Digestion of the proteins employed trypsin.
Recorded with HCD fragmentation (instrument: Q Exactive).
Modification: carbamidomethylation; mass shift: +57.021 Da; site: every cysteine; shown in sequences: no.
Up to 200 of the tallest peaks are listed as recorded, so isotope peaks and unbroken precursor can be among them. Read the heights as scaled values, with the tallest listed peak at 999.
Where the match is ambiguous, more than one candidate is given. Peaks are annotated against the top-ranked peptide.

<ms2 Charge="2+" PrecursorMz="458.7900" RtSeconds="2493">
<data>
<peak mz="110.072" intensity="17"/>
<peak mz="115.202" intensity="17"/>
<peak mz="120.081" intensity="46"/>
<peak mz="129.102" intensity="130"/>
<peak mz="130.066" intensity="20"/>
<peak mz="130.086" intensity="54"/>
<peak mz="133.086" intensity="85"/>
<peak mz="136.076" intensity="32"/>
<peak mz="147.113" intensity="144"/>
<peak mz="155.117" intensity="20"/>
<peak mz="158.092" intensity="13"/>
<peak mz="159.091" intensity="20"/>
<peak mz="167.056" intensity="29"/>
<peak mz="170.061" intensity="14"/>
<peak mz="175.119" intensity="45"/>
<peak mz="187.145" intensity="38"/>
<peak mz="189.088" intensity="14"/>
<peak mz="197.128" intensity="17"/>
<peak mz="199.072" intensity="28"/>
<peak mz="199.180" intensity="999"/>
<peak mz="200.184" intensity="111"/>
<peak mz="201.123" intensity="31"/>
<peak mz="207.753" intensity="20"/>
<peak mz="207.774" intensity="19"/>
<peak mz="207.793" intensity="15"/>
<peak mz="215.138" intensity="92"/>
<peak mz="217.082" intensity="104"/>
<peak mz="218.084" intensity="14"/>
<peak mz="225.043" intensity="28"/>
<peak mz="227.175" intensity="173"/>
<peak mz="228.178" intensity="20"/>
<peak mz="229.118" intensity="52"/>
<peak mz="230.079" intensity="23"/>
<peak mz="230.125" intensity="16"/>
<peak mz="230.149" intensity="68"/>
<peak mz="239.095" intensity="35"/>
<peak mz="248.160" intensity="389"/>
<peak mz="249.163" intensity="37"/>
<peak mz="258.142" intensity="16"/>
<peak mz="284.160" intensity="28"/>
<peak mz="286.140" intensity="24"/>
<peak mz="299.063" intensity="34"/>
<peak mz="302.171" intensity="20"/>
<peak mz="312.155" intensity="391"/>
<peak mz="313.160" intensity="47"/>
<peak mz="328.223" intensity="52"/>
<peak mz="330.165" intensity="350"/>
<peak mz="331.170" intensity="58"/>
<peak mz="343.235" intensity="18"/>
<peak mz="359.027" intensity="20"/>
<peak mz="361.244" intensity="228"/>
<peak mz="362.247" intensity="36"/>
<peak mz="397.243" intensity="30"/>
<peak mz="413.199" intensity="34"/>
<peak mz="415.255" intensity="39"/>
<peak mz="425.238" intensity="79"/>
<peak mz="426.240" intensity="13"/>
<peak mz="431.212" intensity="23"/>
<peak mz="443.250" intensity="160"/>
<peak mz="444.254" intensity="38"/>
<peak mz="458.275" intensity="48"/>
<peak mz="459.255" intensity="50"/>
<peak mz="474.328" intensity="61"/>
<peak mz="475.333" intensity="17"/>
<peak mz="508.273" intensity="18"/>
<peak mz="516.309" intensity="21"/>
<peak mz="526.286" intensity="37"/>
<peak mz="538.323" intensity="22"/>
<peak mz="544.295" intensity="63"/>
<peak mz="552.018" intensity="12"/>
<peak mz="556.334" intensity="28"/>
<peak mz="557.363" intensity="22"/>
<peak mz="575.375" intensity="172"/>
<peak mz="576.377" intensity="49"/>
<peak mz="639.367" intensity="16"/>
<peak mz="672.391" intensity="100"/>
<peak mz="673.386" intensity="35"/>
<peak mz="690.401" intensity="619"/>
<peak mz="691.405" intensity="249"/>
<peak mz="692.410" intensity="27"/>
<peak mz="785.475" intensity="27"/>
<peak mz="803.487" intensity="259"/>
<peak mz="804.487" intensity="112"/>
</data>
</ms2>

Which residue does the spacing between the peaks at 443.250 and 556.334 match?
Gap 113.084: leucine or isoleucine (L/I), residue mass 113.084.

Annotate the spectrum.
mz,ion
147.11,y1
248.16,y2
361.24,y3
474.33,y4
575.38,y5
690.40,y6
803.49,y7
227.18,b2
443.25,b4
556.33,b5
129.10,y1-H2O
130.09,y1-NH3
230.15,y2-H2O
343.24,y3-H2O
557.36,y5-H2O
672.39,y6-H2O
785.48,y7-H2O
425.24,b4-H2O
538.32,b5-H2O
199.18,a2
415.26,a4
187.15,int. TL-CO
189.09,int. DT-CO
197.13,int. TL-H2O
199.07,int. DT-H2O
201.12,int. LD-CO
215.14,int. TL
217.08,int. DT
229.12,int. LD
312.16,int. LDT-H2O
328.22,int. TLL
330.17,int. LDT
200.18,a2 isotope
218.08,int. DT isotope
228.18,b2 isotope
249.16,y2 isotope
313.16,int. LDT-H2O isotope
331.17,int. LDT isotope
362.25,y3 isotope
426.24,b4-H2O isotope
444.25,b4 isotope
475.33,y4 isotope
576.38,y5 isotope
691.41,y6 isotope
692.41,y6 2nd isotope
804.49,y7 isotope

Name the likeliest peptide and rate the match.
LLDTLLTK
Match confidence: confident, 99%
Competing matches: none in contention

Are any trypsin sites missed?
It has none.

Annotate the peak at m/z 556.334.
The signal at m/z 556.334 corresponds to b5, namely the first 5 residues (LLDTL), charge 1+.

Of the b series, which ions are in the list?
b2, b4 and b5.